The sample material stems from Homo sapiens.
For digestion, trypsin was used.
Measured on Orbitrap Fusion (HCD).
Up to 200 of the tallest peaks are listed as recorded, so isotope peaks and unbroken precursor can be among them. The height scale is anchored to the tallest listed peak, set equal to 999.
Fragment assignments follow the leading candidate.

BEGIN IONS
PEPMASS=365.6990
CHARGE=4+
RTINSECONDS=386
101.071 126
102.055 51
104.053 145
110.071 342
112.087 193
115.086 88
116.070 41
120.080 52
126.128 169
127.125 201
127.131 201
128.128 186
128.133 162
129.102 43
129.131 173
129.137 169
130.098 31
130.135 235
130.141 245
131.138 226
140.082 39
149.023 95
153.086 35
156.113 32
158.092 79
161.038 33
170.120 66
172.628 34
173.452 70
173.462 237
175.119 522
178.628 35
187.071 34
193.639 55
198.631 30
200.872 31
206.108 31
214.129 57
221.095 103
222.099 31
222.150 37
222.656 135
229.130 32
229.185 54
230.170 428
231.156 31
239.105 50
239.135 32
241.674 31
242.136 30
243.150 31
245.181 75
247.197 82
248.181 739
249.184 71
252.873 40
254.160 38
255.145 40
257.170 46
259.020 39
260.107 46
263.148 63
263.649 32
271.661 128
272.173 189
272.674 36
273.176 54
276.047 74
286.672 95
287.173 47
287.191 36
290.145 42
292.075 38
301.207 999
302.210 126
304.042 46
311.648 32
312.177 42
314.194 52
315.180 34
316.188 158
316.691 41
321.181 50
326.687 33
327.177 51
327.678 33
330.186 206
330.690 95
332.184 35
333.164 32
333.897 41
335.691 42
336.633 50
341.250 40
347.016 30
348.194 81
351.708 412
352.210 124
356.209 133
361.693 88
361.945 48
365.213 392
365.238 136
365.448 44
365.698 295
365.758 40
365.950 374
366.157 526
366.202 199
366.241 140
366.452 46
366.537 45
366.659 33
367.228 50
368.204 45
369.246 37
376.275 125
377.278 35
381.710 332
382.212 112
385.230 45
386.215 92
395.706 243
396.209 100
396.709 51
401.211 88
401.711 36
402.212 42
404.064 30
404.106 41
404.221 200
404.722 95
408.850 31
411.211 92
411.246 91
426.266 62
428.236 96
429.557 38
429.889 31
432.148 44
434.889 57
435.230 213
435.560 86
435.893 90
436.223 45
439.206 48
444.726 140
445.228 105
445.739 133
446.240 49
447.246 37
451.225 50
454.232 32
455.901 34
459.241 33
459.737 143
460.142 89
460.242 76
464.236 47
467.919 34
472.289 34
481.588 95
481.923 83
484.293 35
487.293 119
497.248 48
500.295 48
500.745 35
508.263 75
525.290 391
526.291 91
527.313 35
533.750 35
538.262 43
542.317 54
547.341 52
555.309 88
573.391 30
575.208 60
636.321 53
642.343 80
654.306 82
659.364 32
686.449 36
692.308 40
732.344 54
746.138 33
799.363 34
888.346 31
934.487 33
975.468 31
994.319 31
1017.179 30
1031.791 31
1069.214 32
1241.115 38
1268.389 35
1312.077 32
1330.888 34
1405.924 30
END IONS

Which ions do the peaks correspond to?
y1 at 175.12, y4 at 542.32, y4++ at 271.66, y5++ at 335.69, y6++ at 401.21, y7++ at 444.73, b1++ at 193.64, b2++ at 222.15, b3++ at 286.67, b4 at 659.36, b4++ at 330.19, b5++ at 395.71, b6++ at 459.74, b7++ at 508.26, y1-NH3 at 158.09, y2-NH3 at 314.19, y3-NH3 at 428.24, y4-NH3 at 525.29, y4-NH3++ at 263.15, y5-NH3++ at 327.18, b2-NH3 at 426.27, b3-NH3 at 555.31, b4-NH3 at 642.34, b4-H2O++ at 321.18, b6-NH3++ at 451.23, parent++++ at 365.70, internal PNR at 368.20, imm Q at 101.07, imm E at 102.06, imm M at 104.05, imm R-NH3 at 112.09, cleaved tag at 230.17, reporter ion at 126.13, reporter ion at 127.13, reporter ion at 127.13, reporter ion at 128.13, reporter ion at 128.13, reporter ion at 129.13, reporter ion at 129.14, reporter ion at 130.14, reporter ion at 130.14, reporter ion at 131.14, y4-NH3++ M+1 at 263.65, b3++ M+1 at 287.17, y5-NH3++ M+1 at 327.68, b4++ M+1 at 330.69, parent++++ M+1 at 365.95, parent++++ M+2 at 366.20, parent++++ M+3 at 366.45, b5++ M+1 at 396.21, b5++ M+2 at 396.71, y6++ M+1 at 401.71, y7++ M+1 at 445.23, b6++ M+1 at 460.24, y4-NH3 M+1 at 526.29

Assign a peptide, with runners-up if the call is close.
[TMT6plex]-RGESMQPNRR
How sure: 0.99

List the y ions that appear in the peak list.
y1, y4, y5, y6 and y7.